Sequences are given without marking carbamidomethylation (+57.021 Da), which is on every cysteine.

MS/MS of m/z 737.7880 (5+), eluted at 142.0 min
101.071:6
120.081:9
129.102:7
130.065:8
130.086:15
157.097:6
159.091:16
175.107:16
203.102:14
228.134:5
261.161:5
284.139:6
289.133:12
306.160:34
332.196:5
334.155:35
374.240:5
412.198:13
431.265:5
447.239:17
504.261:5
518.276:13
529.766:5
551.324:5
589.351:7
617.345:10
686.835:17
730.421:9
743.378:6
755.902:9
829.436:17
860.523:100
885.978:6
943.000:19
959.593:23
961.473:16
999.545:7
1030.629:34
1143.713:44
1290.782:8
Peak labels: imm(Q) (101.071) | imm(F) (120.081) | y1-18 (129.102) | y1-17 (130.086) | imm(W) (159.091) | a2 (175.107) | b2 (203.102) | y3 (374.240) | int. PWQ (412.198) | y13^2+ (755.902) | y14^2+ (829.436) | y15^2+ (885.978) | y16^2+ (943.000) | y17^2+ (999.545)
Top candidate: TTPVIDGHNDLPWQLLNLFNNQLLRPDADLNK
ID confidence: 90%
Molecular formula: C165H258N46O50
Theoretical neutral mass: 3683.9060 Da
Precursor mass error: -0.6 ppm
Share of listed intensity explained: 26%
Backbone bonds with an ion: 7 of 31
Protein match: Dipeptidase 1 (Dpep1, P31428)
Residues: 29-60
Organism: Mus musculus
Precursor neutral mass: 3683.904 Da

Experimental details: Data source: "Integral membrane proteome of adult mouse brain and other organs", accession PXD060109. Sample species: Mus musculus. Recorded for this sample: genotype: wild type; material: kidney; extract: integral membrane fraction (carbonate-extracted); time: adult. The peptides come from proteins digested with trypsin.